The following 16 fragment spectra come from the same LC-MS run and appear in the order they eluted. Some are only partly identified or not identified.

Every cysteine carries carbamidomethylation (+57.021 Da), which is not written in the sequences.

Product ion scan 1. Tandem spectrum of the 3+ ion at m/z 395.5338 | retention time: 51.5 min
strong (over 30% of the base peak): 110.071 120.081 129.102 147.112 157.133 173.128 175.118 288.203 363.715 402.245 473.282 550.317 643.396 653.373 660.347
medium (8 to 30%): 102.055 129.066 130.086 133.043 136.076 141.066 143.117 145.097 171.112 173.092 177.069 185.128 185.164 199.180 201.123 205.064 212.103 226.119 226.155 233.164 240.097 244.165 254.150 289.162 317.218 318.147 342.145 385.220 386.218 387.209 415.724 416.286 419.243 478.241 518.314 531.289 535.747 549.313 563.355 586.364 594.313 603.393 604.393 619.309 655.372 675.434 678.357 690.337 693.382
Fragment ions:
- y1 +R, 175.118
- y2 +L, 288.203
- y3 +M, 419.243
- y4 +V, 518.314
- y5 +H, 655.372
- y8++ +DNA, 478.241
- y9++ +D, 535.747
- a2, 201.123
- immonium H, 110.071
Best candidate: LDDNAHVMLR at M+1
Match probability: 0.98
Modified residues: none | Elemental formula: C49H82N16O16S | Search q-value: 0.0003 | Precursor neutral mass: 1183.580 Da (M+1 peak)

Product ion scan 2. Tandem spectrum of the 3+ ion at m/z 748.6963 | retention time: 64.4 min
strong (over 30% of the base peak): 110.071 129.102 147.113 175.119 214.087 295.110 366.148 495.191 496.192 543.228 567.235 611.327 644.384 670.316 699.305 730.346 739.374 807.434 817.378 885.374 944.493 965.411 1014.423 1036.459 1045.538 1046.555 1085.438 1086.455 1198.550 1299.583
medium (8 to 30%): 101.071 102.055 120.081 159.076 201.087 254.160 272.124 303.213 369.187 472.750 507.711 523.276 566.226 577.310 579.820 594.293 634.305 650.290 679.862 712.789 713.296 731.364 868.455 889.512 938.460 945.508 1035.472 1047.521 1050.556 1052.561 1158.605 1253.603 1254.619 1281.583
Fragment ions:
- y1 +R, 175.119
- y5, 644.384
- y6 +Y, 807.434
- y7 +H, 944.493
- y7++, 472.750
- y8 +T, 1045.538
- y8++, 523.276
- y9 +I, 1158.605
- y9++, 579.820
- y11++ +EA, 679.862
- b2 +RP, 254.160
- b3 +D, 369.187
- b6 +SQD, 699.305
- b8 +AD, 885.374
- b9 +E, 1014.423
- b9++, 507.711
- b10 +A, 1085.438
- b10++, 543.228
- b11 +I, 1198.550
- b12 +T, 1299.583
- b12++, 650.290
- y18-NH3++, 1035.472
- b12-H2O, 1281.583
- internal EA, 201.087
- immonium Q, 101.071
- immonium E, 102.055
- immonium H, 110.071
Best candidate: RPDSQDADEAITHYQVIER at M+1
Match probability: 0.99
Modified residues: none | Elemental formula: C94H147N29O35 | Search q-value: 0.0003 | Precursor neutral mass: 2243.067 Da (M+1 peak)

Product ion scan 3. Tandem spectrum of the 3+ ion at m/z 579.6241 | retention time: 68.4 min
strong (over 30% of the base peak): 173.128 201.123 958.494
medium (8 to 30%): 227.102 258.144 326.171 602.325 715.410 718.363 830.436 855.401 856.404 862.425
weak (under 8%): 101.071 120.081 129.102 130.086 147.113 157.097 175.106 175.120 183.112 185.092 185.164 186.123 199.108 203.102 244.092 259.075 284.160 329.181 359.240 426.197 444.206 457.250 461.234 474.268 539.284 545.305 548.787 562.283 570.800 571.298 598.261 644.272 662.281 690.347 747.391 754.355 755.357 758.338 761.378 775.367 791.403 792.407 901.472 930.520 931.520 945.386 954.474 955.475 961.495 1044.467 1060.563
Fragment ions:
- y1 +K, 147.113
- y5, 461.234
- y6 +T, 562.283
- y7 +Q, 690.347
- y8 +A, 761.378
- y9 +T, 862.425
- y10 +V, 961.495
- b6, 662.281
- b7 +L, 775.367
- y1-H2O, 129.102
- y1-NH3, 130.086
- y2-H2O, 186.123
- y3-NH3, 258.144
- y5-NH3, 444.206
- b2-H2O, 259.075
- b3-CH4SO, 326.171
- b6-H2O, 644.272
- b7-NH3, 758.338
- immonium Q, 101.071
Best candidate: EM[Oxidation]LGNTLVTAQTGEAGK at M+1
Match probability: 0.90
Modified residues: oxidation on M2 | Elemental formula: C71H122N20O28S | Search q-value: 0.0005 | Precursor neutral mass: 1735.850 Da (M+1 peak)

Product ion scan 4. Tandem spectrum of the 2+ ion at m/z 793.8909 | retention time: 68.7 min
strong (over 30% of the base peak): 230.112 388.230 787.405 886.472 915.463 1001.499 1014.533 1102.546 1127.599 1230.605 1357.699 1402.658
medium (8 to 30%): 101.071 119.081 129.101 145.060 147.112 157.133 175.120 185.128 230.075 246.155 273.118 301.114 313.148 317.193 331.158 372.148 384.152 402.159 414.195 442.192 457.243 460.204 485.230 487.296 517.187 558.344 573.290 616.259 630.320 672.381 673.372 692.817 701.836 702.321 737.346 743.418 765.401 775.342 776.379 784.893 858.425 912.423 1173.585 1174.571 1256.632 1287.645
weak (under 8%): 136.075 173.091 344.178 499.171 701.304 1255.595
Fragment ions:
- y1 +R, 175.120
- y2 +A, 246.155
- y3 +A, 317.193
- y4 +A, 388.230
- y5 +V, 487.296
- y6 +A, 558.344
- y7 +N, 672.381
- y8 +D, 787.405
- y9 +V, 886.472
- y10 +D, 1001.499
- y11 +T, 1102.546
- y12 +A, 1173.585
- y13 +G, 1230.605
- y14 +G, 1287.645
- y15 +N[Deamidated], 1402.658
- y15++, 701.836
- y16++ +A, 737.346
- b2 +LA, 185.128
- b5 +N[Deamidated]GG, 414.195
- b6 +A, 485.230
- b8 +TD, 701.304
- y15-H2O++, 692.817
- a2, 157.133
- a6, 457.243
- prec-H2O++, 784.893
- internal AT, 173.091
- internal DN, 230.075
- internal GAT, 230.112
- internal DNA, 301.114
Best candidate: LAN[Deamidated]GGATDVDNAVAAAR
Match probability: 0.99
Modified residues: deamidation on N3 | Elemental formula: C64H107N21O26 | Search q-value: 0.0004 | Precursor neutral mass: 1585.767 Da

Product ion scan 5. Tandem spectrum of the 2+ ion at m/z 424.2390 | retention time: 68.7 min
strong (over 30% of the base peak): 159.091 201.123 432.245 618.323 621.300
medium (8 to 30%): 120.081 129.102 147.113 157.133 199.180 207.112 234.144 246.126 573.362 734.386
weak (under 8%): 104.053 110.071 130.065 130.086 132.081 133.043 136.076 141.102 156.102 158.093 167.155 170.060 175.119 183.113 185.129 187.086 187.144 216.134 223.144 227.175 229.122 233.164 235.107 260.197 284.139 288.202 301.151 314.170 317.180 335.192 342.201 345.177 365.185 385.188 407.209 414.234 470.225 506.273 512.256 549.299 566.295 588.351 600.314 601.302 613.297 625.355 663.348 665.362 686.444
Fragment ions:
- y1 +K, 147.113
- y2 +L, 260.197
- y5 +ELA, 573.362
- y6 +I, 686.444
- y1-H2O, 129.102
- y1-NH3, 130.086
- a1, 133.043
- a2, 246.126
Best candidate: CIELALK at M+1
Match probability: 0.60
Other contenders: LLDVMTR (prob. 0.15); another sequence or form (prob. 0.25)
More than one sequence is compatible with the scan.
Precursor neutral mass: 846.463 Da (M+1 peak)

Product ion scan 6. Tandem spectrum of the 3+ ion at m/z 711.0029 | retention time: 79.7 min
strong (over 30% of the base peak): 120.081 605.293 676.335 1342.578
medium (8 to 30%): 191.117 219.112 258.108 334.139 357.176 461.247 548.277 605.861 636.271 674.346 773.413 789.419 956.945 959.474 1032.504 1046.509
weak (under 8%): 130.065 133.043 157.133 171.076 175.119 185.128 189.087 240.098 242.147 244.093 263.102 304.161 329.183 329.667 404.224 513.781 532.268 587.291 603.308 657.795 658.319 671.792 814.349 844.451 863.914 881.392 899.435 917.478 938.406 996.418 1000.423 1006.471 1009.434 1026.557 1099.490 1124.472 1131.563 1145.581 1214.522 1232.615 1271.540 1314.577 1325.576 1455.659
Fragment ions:
- y1 +R, 175.119
- y4 +GTA, 404.224
- y5 +G, 461.247
- y6 +S, 548.277
- y7 +G, 605.293
- y8 +A, 676.335
- y9 +I, 789.419
- y11 +GA, 917.478
- y12 +D, 1032.504
- y13 +V, 1131.563
- y18++, 863.914
- y19++ +A, 899.435
- y20++ +D, 956.945
- b2 +AF, 219.112
- b3 +D, 334.139
- b8, 814.349
- b9 +W, 1000.423
- b10 +V, 1099.490
- b11 +D, 1214.522
- b12 +G, 1271.540
- b12++, 636.271
- b13 +A, 1342.578
- b13++, 671.792
- b14 +I, 1455.659
- y7-H2O, 587.291
- y8-H2O, 658.319
- y8-H2O++, 329.667
- a2, 191.117
- a13, 1314.577
- internal AI-CO, 157.133
- internal AI, 185.128
- internal GAI, 242.147
- internal DGA, 244.093
- internal FD, 263.102
- internal IAGS, 329.183
- internal DGAI, 357.176
- immonium F, 120.081
Best candidate: AFDATGNHWVDGAIAGSGGTAR
Match probability: 0.99
Modified residues: none | Elemental formula: C91H135N29O31 | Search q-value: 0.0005 | Precursor neutral mass: 2129.987 Da

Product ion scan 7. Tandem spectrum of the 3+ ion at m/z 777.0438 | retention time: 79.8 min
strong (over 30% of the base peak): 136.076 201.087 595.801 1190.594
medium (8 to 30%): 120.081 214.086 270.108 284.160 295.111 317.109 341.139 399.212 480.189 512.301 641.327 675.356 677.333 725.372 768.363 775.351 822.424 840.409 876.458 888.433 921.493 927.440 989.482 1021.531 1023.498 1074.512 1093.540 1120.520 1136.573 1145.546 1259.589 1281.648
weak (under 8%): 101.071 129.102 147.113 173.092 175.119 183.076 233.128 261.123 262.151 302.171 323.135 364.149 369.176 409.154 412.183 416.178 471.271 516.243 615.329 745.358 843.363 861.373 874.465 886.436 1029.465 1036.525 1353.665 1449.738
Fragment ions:
- y1 +K, 147.113
- y7, 874.465
- y8 +F, 1021.531
- y10 +PY, 1281.648
- y10++, 641.327
- y12 +PA, 1449.738
- y12++, 725.372
- y1-H2O, 129.102
- b4-NH3, 412.183
- b8-H2O, 861.373
- b10-H2O, 1029.465
- a1, 101.071
- immonium F, 120.081
- immonium Y, 136.076
Best candidate: QTQAEFSSPAPYFNEDQLKK at M+1
Match probability: 0.90
Modified residues: none | Elemental formula: C104H154N26O35 | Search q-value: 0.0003 | Precursor neutral mass: 2328.110 Da (M+1 peak)

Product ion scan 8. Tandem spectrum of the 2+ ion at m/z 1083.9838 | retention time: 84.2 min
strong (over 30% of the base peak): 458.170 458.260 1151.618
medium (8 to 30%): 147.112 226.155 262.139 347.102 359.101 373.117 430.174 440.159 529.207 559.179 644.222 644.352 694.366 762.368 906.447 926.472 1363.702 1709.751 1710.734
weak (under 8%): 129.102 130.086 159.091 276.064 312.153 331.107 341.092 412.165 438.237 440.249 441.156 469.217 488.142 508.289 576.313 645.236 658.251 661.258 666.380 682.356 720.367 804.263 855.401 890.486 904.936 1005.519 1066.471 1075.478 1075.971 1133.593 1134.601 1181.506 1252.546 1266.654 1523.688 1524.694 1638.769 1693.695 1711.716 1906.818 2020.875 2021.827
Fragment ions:
- y1 +K, 147.112
- y2 +D, 262.139
- y4 +PV, 458.260
- y8, 926.472
- y10 +PK, 1151.618
- y10++, 576.313
- y11 +D, 1266.654
- y12 +P, 1363.702
- y12++, 682.356
- y13++ +C, 762.368
- y14 +D, 1638.769
- y15++ +A, 855.401
- y16++ +V, 904.936
- b3 +CN[Ammonia-loss]T, 359.101
- b4 +V, 458.170
- b5 +A, 529.207
- b7 +DC, 804.263
- y1-H2O, 129.102
- y1-NH3, 130.086
- y4-H2O, 440.249
- y10-NH3, 1134.601
- b3-H2O, 341.092
- b4-H2O, 440.159
- b12-NH3++, 661.258
- a3, 331.107
- a4, 430.174
- prec-NH3++, 1075.478
- internal PK, 226.155
- internal DC, 276.064
- internal PVD, 312.153
- internal ADC, 347.102
- internal DCP, 373.117
- internal PDPK, 438.237
- internal PNAW, 469.217
- internal DCPD, 488.142
- internal PKPNA, 508.289
- internal PKPNAW, 694.366
- immonium W, 159.091
- prec-NH3++ isotope, 1075.971
Best candidate: CN[Ammonia-loss]TVADCPDPKPNAWPVDK
Match probability: 0.75
Other contenders: another sequence or form (prob. 0.25)
Precursor neutral mass: 2165.953 Da

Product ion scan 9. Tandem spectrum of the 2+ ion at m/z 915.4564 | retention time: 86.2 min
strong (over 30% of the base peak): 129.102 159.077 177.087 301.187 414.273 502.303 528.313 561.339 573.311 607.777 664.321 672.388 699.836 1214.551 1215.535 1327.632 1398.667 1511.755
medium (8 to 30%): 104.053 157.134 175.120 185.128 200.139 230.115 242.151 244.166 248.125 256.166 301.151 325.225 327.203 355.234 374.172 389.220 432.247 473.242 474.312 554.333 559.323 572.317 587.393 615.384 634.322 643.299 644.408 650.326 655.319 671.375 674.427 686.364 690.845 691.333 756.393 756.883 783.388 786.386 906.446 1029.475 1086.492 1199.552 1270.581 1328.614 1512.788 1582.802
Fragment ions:
- y2 +SA, 177.087
- y3 +A, 248.125
- y5 +LA, 432.247
- b3 +KPV, 325.225
- b6 +SAA, 554.333
- b8 +ND, 783.388
- b10 +MN[Deamidated], 1029.475
- b11 +G, 1086.492
- b13 +GA, 1214.551
- b13++, 607.777
- b14 +I, 1327.632
- b14++, 664.321
- b15 +A, 1398.667
- b15++, 699.836
- b16 +L, 1511.755
- b16++, 756.393
- b17 +A, 1582.802
- y2-H2O, 159.077
- y3-H2O, 230.115
- y4-H2O, 301.151
- b14-H2O++, 655.319
- b15-H2O++, 690.845
- b15-NH3++, 691.333
- prec-H2O++, 906.446
- internal AI-CO, 157.134
- internal AI, 185.128
- internal GAI, 242.151
- internal AIA, 256.166
- internal ALAA, 327.203
- immonium M, 104.053
Best candidate: KPVSAANDMN[Deamidated]GGAIALAASA
Match probability: 0.90
Other contenders: KPVSAAN[Deamidated]DMNGGAIALAASA (prob. 0.05)
Same sequence; the site is what is uncertain.
Modified residues: deamidation on N10 | Elemental formula: C76H128N22O28S | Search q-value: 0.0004 | Precursor neutral mass: 1828.898 Da

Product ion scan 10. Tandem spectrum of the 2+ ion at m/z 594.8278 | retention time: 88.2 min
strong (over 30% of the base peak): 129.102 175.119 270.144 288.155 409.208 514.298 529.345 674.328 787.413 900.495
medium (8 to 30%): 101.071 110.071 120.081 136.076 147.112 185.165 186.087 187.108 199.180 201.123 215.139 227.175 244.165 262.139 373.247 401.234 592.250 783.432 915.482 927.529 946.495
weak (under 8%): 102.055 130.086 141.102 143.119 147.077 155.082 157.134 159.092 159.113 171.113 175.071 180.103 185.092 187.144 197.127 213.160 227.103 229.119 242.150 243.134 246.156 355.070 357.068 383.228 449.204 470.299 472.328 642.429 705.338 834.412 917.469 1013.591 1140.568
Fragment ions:
- y1 +R, 175.119
- y4 +PLE, 514.298
- y5 +C, 674.328
- y6 +L, 787.413
- y7 +I, 900.495
- b2 +SS, 175.071
- b3 +L, 288.155
- b4 +I, 401.234
- b3-H2O, 270.144
- b4-H2O, 383.228
- a2, 147.077
- a4, 373.247
- internal LI-CO, 199.180
- internal SL, 201.123
- internal LE-CO, 215.139
- internal LI, 227.175
- internal LE, 243.134
- immonium E, 102.055
Best candidate: SSLILCPLER at M+1
Match probability: 0.99
Modified residues: only the fixed ones | Elemental formula: C51H90N14O16S | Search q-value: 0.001 | Precursor neutral mass: 1187.641 Da (M+1 peak)

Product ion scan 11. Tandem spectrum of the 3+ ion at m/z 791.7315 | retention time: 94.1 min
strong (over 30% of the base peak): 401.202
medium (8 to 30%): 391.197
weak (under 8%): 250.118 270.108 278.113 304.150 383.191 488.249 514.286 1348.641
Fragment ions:
- y12, 1348.641
- b3-H2O, 270.108
Best candidate: DTAAAAAQPVKPTIADGLDDFER at M+1
Match probability: 0.60
Other contenders: another sequence or form (prob. 0.40)
Precursor neutral mass: 2372.173 Da (M+1 peak)

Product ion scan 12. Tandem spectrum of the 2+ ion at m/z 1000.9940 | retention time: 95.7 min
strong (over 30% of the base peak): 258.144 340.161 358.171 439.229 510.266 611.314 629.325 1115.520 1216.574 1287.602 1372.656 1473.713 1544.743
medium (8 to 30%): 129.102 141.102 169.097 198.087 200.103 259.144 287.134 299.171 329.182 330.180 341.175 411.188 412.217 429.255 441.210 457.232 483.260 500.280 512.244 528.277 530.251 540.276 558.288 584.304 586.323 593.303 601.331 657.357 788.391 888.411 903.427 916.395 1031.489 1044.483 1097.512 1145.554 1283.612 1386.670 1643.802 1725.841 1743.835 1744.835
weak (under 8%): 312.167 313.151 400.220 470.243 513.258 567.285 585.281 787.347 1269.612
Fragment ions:
- y3 +PAA, 258.144
- y4 +A, 329.182
- y6 +EK, 586.323
- y7 +A, 657.357
- y8 +M, 788.391
- y9 +D, 903.427
- y10 +Q, 1031.489
- y13 +PML, 1372.656
- y14 +T, 1473.713
- y15 +A, 1544.743
- y16 +V, 1643.802
- b4, 287.134
- b5 +A, 358.171
- b6 +V, 457.232
- b7 +A, 528.277
- b8 +T, 629.325
- b18, 1743.835
- b3-H2O, 198.087
- b5-H2O, 340.161
- b6-H2O, 439.229
- b7-H2O, 510.266
- b8-H2O, 611.314
- b18-H2O, 1725.841
- a7, 500.280
- a8, 601.331
- internal AP-CO, 141.102
- internal AP, 169.097
- internal GAA, 200.103
- internal GAAV, 299.171
- internal AEKA, 400.220
- internal PMLQ, 470.243
- b18 isotope, 1744.835
Best candidate: GTGAAVATPMLQDMAEKAPAA
Match probability: 0.99
Modified residues: none | Elemental formula: C84H141N23O29S2 | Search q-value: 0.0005 | Precursor neutral mass: 1999.973 Da

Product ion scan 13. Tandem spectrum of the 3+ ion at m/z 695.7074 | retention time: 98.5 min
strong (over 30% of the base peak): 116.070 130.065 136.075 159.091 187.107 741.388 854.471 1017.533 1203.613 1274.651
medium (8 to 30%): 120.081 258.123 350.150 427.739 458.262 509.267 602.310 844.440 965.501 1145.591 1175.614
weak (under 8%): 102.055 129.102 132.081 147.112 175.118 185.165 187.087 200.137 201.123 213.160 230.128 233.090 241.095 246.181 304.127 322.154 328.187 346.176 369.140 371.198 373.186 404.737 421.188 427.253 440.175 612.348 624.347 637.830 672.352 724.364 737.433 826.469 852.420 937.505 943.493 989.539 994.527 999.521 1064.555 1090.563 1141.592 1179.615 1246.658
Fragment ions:
- y1 +K, 147.112
- y2 +V, 246.181
- y4 +PD, 458.262
- y6 +DV, 672.352
- y8 +TA, 844.440
- y9 +V, 943.493
- y10 +F, 1090.563
- b6, 624.347
- b7 +L, 737.433
- b8++ +A, 404.737
- b9 +E, 937.505
- b10 +G, 994.527
- b11 +F, 1141.592
- y1-H2O, 129.102
- immonium E, 102.055
- immonium F, 120.081
Best candidate: AREPAVLAEGFVTADVPDVK at M+1
Match probability: 0.90
Modified residues: none | Elemental formula: C93H150N24O30 | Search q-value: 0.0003 | Precursor neutral mass: 2084.100 Da (M+1 peak)

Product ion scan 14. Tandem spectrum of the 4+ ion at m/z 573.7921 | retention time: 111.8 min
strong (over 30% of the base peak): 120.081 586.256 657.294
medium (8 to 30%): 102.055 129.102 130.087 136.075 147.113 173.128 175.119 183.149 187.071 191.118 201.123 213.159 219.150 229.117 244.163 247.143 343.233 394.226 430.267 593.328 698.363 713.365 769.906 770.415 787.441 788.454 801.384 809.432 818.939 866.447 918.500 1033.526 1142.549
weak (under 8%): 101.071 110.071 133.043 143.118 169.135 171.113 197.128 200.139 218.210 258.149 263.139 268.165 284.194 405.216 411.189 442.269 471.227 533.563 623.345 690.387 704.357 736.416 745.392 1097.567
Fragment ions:
- y1 +K, 147.113
- y3 +PV, 343.233
- y4 +S, 430.267
- y5 +Y, 593.328
- y10, 1142.549
- y13++ +GLI, 713.365
- y14++ +I, 769.906
- b4, 471.227
- b5 +D, 586.256
- b6 +A, 657.294
- y1-H2O, 129.102
- y1-NH3, 130.087
- y13-H2O++, 704.357
- y15-H2O++, 809.432
- internal PIG, 268.165
- internal IGL, 284.194
- immonium E, 102.055
- immonium Y, 136.075
Best candidate: NRAEDAPIGLIPVDSLYSPVK, carrying a calcium ion in place of two protons (+37.947 Da) at an undetermined site
Match probability: 0.90
Precursor neutral mass: 2291.139 Da

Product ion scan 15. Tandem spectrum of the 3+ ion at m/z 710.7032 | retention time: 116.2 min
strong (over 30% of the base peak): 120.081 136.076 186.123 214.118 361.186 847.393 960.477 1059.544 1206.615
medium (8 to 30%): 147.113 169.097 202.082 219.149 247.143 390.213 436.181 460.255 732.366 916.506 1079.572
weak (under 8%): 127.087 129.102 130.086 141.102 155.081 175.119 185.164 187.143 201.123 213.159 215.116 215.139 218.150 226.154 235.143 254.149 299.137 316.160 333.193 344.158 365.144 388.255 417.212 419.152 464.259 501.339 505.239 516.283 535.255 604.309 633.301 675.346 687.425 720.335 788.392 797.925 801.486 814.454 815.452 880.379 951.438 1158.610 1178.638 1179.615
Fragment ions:
- y1 +K, 147.113
- y2 +A, 218.150
- y4 +GI, 388.255
- y5 +L, 501.339
- y8 +NSV, 801.486
- y9 +D, 916.506
- y10 +Y, 1079.572
- y11 +V, 1178.638
- y15++, 797.925
- b2 +SN, 202.082
- b3 +Y, 365.144
- b4 +A, 436.181
- b5 +V, 535.255
- b8 +PGV, 788.392
- y1-H2O, 129.102
- y1-NH3, 130.086
- y2-NH3, 201.123
- b4-NH3, 419.152
- internal VPG, 254.149
- internal PGVY, 417.212
- internal PGVYV, 516.283
- immonium Y, 136.076
Best candidate: SNYAVPGVYVYDNSVLGIAK at M+1
Match probability: 0.99
Modified residues: none | Elemental formula: C98H149N23O30 | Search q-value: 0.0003 | Precursor neutral mass: 2129.088 Da (M+1 peak)

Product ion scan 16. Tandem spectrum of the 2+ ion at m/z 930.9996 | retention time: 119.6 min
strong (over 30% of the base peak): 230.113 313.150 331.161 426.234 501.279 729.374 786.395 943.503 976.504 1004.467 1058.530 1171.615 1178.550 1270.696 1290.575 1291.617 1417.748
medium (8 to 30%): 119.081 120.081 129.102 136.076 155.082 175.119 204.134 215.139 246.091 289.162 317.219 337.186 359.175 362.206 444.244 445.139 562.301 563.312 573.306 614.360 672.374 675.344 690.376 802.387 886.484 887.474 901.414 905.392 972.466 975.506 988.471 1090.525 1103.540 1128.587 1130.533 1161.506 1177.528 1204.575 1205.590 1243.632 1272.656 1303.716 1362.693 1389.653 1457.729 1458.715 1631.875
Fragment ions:
- y2 +GK, 204.134
- y3 +L, 317.219
- y5 +NM, 562.301
- y8 +PNL, 886.484
- y9 +G, 943.503
- y10 +N[Deamidated], 1058.530
- y11 +L, 1171.615
- y12 +V, 1270.696
- y13 +F, 1417.748
- y15 +TI, 1631.875
- b2 +TQ, 230.113
- b3 +T, 331.161
- b4 +I, 444.244
- b6 +FV, 690.376
- b9 +LN[Deamidated]G, 975.506
- y1-H2O, 129.102
- b3-H2O, 313.150
- b4-H2O, 426.234
- b5-H2O, 573.306
- b6-H2O, 672.374
- internal GP, 155.082
- internal TI, 215.139
- internal NM, 246.091
- internal LNM, 359.175
- internal TIF, 362.206
- immonium F, 120.081
Best candidate: TQTIFVLN[Deamidated]GPNLNMLGK
Match probability: 0.99
Modified residues: deamidation on N8 | Elemental formula: C83H137N21O25S | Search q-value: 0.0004 | Precursor neutral mass: 1859.985 Da

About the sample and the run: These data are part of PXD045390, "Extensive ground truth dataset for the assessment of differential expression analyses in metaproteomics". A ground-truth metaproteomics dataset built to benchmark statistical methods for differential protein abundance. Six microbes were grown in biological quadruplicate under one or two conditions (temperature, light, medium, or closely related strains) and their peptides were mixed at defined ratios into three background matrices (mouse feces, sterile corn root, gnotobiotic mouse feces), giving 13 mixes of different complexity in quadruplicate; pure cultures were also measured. The peptides result from digestion with trypsin. The fragmentation method was HCD, and the measurements were made on Orbitrap Exploris 480.